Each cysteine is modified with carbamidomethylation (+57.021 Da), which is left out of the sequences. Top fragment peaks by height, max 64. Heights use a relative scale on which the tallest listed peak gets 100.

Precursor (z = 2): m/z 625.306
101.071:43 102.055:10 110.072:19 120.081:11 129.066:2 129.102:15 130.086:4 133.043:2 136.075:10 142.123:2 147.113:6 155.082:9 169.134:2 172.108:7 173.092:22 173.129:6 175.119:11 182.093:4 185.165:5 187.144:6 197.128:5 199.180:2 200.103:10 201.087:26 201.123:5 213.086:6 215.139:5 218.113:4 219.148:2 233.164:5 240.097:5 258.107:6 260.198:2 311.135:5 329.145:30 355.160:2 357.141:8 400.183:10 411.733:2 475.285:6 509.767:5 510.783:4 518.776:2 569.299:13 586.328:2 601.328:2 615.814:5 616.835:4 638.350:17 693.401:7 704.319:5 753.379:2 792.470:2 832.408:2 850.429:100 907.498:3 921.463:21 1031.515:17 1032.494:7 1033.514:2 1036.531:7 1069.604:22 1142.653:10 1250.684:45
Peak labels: 147.113 = y1, 260.198 = y2, 475.285 = y5, 638.350 = y6, 753.379 = y7, 850.429 = y8, 921.463 = y9, 201.087 = b2, 329.145 = b3, 400.183 = b4, 129.102 = y1-H2O, 130.086 = y1-NH3, 1031.515 = y10-H2O, 1032.494 = y10-NH3, 311.135 = b3-H2O, 173.092 = a2, 172.108 = QA-CO internal, 200.103 = QA internal, 213.086 = PD internal, 240.097 = EQ-H2O internal, 258.107 = EQ internal, 101.071 = Q immonium, 102.055 = E immonium, 136.075 = Y immonium
ID: AEQAPDYGSALK
Reliability: secure
Modified residues: none
Calculated mass: 1248.5986 Da
Species: Nematostella vectensis
Neutral mass: 1248.597 Da

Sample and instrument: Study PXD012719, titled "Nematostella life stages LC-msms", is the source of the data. The biological material was derived from Nematostella vectensis. Proteolytic enzyme: trypsin. The measurements were made on Q Exactive. Fragments with a clear isotope pattern were recalculated as singly charged ions.